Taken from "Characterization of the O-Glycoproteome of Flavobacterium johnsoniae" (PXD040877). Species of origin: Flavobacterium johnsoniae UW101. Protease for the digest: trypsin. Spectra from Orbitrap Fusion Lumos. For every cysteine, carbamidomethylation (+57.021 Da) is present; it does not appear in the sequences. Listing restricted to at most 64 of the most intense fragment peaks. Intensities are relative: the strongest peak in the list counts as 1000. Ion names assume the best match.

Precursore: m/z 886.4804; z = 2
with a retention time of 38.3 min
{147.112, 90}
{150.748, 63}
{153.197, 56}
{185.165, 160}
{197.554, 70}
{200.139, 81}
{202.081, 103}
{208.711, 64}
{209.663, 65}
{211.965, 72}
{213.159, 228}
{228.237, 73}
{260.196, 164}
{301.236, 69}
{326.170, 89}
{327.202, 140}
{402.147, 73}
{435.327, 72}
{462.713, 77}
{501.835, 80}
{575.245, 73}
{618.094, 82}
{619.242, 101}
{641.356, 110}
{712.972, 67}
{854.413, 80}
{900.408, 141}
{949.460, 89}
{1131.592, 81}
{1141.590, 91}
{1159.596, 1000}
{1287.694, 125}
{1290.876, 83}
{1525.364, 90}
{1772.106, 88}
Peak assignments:
- 147.11: y1+
- 260.20: y2+
- 949.46: y7+
- 1159.60: y9+
- 1287.69: y10+
- 213.16: b2+
- 327.20: b3+
- 1141.59: y9-H2O+
- 185.17: a2+
- 200.14: int. AK
- 202.08: int. NS
- 326.17: int. PLD
- 575.25: int. DLQW[Dioxidation]
Suggested sequence: VLNSAKPLDLQW[Dioxidation]DLK - 0.85 or anything else - 0.15
Chemical formula: C80H130N20O25
Precursor error: -3.0 ppm
Intensity explained: 58%
Protein match: Membrane protein insertase YidC (yidC, A5FHA5)
Neutral mass: 1770.946 Da